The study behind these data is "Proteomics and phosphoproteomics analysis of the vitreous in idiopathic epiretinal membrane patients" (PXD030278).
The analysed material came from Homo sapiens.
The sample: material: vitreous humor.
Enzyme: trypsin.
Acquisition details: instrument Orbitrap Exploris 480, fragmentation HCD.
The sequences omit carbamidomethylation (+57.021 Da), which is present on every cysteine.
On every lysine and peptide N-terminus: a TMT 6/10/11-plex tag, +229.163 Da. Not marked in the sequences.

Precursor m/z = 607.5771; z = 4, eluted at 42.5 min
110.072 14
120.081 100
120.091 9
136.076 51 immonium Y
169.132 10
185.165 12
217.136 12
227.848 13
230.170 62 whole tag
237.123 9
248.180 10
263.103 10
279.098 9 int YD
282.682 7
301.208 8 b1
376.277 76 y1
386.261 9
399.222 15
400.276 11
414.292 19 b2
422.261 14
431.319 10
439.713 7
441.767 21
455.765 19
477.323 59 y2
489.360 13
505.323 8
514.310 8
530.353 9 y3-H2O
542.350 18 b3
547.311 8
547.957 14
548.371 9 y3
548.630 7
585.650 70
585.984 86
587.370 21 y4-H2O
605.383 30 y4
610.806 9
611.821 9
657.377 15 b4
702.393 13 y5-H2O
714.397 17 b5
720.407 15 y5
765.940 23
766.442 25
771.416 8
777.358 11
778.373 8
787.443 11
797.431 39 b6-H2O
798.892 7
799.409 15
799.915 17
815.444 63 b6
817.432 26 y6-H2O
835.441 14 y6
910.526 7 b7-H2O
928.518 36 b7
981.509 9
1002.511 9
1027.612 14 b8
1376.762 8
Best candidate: AIQDGTIVLMGTYDDGATK (99%)
Mods: only the fixed ones; Molecular formula: C100[13C]8H177N23[15N]2O35S; Calculated monoisotopic mass: 2426.2769 Da; Backbone bonds with an ion: 14 of 18; Measured neutral mass: 2426.279 Da